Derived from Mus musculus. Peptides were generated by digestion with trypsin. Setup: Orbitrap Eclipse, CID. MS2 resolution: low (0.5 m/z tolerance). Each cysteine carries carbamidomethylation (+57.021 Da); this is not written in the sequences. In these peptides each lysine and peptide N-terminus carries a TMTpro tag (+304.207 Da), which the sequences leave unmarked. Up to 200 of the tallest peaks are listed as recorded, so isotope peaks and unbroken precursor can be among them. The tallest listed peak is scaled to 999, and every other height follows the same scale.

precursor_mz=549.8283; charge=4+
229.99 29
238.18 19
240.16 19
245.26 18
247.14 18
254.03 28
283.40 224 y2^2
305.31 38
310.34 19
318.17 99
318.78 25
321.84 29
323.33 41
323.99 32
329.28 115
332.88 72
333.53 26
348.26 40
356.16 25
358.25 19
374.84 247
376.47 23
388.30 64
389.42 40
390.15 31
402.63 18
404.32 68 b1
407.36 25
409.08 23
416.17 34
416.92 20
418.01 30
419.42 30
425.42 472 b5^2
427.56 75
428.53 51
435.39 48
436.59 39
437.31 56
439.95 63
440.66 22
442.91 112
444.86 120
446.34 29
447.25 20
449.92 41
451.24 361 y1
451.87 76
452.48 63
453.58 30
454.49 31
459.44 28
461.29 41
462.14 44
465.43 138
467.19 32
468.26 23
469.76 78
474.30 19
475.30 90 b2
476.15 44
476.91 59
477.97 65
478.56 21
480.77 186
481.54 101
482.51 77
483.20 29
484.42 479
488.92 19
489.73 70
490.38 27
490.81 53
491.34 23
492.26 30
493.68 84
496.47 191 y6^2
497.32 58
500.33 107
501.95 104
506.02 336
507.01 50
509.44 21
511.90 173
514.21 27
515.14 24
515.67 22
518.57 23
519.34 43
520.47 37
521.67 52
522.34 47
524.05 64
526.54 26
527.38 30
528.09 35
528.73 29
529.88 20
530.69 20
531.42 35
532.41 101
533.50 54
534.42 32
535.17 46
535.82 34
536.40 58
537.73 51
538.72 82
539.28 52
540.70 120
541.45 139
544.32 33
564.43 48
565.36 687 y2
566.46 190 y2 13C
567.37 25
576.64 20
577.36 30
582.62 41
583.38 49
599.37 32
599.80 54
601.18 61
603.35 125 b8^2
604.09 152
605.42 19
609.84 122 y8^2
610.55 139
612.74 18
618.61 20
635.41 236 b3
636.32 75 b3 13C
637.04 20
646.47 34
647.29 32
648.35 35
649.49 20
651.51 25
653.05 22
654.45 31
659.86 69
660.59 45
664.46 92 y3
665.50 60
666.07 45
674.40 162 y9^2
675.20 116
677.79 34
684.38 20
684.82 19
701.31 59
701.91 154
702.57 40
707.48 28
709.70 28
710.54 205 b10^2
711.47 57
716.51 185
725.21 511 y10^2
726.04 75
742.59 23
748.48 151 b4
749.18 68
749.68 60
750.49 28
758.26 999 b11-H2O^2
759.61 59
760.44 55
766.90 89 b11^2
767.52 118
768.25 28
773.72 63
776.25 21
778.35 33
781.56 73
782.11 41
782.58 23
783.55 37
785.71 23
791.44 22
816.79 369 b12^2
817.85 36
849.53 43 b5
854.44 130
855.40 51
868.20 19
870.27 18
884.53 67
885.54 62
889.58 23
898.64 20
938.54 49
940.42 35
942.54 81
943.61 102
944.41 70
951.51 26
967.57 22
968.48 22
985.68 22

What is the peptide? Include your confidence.
1. VACITEQVLTLVNK: confident

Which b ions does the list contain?
b1, b2, b3, b4, b5, b8, b10, b11 and b12.

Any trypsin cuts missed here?
It has none.